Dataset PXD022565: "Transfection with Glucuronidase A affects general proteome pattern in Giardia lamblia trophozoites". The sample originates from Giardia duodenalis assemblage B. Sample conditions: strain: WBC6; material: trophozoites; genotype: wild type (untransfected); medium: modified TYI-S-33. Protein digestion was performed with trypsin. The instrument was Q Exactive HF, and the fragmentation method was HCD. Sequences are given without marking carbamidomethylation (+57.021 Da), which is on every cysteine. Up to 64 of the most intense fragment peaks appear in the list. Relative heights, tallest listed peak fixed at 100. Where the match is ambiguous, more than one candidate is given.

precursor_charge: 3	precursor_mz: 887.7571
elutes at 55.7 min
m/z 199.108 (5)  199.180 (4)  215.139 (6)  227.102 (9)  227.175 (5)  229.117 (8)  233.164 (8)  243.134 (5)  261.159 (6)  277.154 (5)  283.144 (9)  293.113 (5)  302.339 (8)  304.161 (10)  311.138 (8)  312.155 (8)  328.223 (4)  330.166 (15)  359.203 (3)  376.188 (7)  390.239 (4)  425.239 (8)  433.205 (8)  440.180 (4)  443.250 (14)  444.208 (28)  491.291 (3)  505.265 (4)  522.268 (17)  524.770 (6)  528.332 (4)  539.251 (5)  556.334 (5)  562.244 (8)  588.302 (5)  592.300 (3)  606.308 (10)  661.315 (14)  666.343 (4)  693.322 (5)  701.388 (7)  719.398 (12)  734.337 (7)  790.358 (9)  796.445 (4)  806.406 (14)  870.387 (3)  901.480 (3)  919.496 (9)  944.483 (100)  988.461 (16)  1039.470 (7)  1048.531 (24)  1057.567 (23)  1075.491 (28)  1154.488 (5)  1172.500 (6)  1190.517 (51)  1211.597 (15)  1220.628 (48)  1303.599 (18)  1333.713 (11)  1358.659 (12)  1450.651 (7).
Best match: YDKGTQLLEYFIDSTPEVEEER (confident)
Precursor mass error: +0.0 ppm; Intensity explained: 53%; Backbone bonds with an ion: 15 of 21; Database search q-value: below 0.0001; Observed mass: 2660.249 Da; Order taken from the database: Y1-Q6, E21-R22
Assigned peaks:
m/z 199.108 (5) [TP internal]  199.180 (4) [LL-CO internal]  215.139 (6) [LE-CO internal]  227.102 (9) [PE internal]  227.175 (5) [LL internal]  229.117 (8) [ID internal]  233.164 (8) [FI-CO internal]  243.134 (5) [LE internal]  261.159 (6) [FI internal]  277.154 (5) [unassigned]  283.144 (9) [YF-CO internal]  293.113 (5) [EY internal]  302.339 (8) [unassigned]  304.161 (10) [y2]  311.138 (8) [YF internal]  312.155 (8) [unassigned]  328.223 (4) [unassigned]  330.166 (15) [unassigned]  359.203 (3) [unassigned]  376.188 (7) [FID internal]  390.239 (4) [unassigned]  425.239 (8) [unassigned]  433.205 (8) [y3]  440.180 (4) [EYF internal]  443.250 (14) [unassigned]  444.208 (28) [y7^2]  491.291 (3) [unassigned]  505.265 (4) [unassigned]  522.268 (17) [unassigned]  524.770 (6) [b9^2]  528.332 (4) [unassigned]  539.251 (5) [YFID internal]  556.334 (5) [unassigned]  562.244 (8) [y4]  588.302 (5) [unassigned]  592.300 (3) [unassigned]  606.308 (10) [b10^2]  661.315 (14) [y5]  666.343 (4) [unassigned]  693.322 (5) [b6]  701.388 (7) [unassigned]  719.398 (12) [unassigned]  734.337 (7) [unassigned]  790.358 (9) [y6]  796.445 (4) [unassigned]  806.406 (14) [b7]  870.387 (3) [y7-NH3]  901.480 (3) [b8-H2O]  919.496 (9) [b8]  944.483 (100) [unassigned]  988.461 (16) [y8]  1039.470 (7) [unassigned]  1048.531 (24) [b9]  1057.567 (23) [unassigned]  1075.491 (28) [y9]  1154.488 (5) [unassigned]  1172.500 (6) [y10-H2O]  1190.517 (51) [y10]  1211.597 (15) [b10]  1220.628 (48) [unassigned]  1303.599 (18) [y11]  1333.713 (11) [unassigned]  1358.659 (12) [b11]  1450.651 (7) [unassigned].